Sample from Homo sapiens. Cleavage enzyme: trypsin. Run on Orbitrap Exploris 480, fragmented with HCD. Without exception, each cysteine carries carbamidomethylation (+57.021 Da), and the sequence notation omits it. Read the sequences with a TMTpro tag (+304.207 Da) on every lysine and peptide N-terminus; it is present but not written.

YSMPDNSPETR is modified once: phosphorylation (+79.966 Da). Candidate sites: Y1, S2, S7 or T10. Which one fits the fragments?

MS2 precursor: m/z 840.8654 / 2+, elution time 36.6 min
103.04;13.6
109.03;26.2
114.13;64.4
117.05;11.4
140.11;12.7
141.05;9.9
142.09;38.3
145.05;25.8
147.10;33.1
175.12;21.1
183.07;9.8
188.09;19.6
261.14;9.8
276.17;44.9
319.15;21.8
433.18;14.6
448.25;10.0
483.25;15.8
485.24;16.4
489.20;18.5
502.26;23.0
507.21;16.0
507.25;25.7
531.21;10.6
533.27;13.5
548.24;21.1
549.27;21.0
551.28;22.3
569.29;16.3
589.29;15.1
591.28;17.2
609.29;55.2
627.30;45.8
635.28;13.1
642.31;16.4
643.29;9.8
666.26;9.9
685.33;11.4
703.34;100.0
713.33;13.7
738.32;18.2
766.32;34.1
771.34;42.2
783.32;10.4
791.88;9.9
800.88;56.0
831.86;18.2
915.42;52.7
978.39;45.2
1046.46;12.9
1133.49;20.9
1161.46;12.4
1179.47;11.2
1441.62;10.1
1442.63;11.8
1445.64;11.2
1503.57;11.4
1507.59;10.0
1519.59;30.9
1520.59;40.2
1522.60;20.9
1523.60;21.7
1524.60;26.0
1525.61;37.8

Assigned site Y1: Y[+79.9663]SMPDNSPETR. Supporting ion data: b1 at 548.24 and y10 at 1133.49. Fit: Y1, not S2. Judged by y6 at 703.34, y8 at 915.42 and b5 at 978.39, the fit is to Y1 and not to S7. Judged by y6 at 703.34, y8 at 915.42 and b5 at 978.39, the fit is to Y1 and not to T10.

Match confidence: 0.99
Annotated peaks: y1 (175.12), y2 (276.17), y4 (502.26), y5 (589.29), y6 (703.34), y8 (915.42), y9 (1046.46), y10 (1133.49), b1 (548.24), b2 (635.28), b3 (766.32), b5 (978.39), b7 (1179.47), y4-NH3 (485.24), y6-H2O (685.33), b7-H2O (1161.46), a3 (738.32), precursor-H3PO4++ (791.88), precursor-H2O++ (831.86)